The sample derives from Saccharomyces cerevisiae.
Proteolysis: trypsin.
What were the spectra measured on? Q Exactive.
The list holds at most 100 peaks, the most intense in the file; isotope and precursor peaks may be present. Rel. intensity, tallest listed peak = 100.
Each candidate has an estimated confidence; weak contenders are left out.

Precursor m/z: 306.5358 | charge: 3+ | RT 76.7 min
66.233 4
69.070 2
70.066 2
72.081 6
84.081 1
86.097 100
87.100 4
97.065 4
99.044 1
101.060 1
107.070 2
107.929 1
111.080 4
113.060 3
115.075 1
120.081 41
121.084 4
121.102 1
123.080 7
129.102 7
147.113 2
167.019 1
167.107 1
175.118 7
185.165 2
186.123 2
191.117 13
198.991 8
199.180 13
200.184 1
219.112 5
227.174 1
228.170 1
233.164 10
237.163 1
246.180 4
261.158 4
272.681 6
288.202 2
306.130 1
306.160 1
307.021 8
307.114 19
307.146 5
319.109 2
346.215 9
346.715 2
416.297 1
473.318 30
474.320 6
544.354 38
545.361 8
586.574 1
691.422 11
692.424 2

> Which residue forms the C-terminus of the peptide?
It is lysine (K).

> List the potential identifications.
* IFIAIRGK [0.95]

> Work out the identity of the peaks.
84.081 immonium K-NH3, 86.097 immonium L/I, 87.100 immonium L/I M+1, 120.081 immonium F, 121.084 immonium F M+1, 129.102 y1-H2O, 147.113 y1, 186.123 y2-H2O, 233.164 a2, 237.163 y4(2+), 261.158 b2, 272.681 y5(2+), 473.318 y4, 474.320 y4 M+1, 544.354 y5, 545.361 y5 M+1

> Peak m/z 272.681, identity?
Identity of m/z 272.681: y5(2+) - the last 5 residues (AIRGK), charge 2+.

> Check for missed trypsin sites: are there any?
It contains 1, located after R6.

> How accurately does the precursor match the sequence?
-0.3 ppm, based on a calculated m/z of 306.5359.

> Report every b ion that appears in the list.
b2.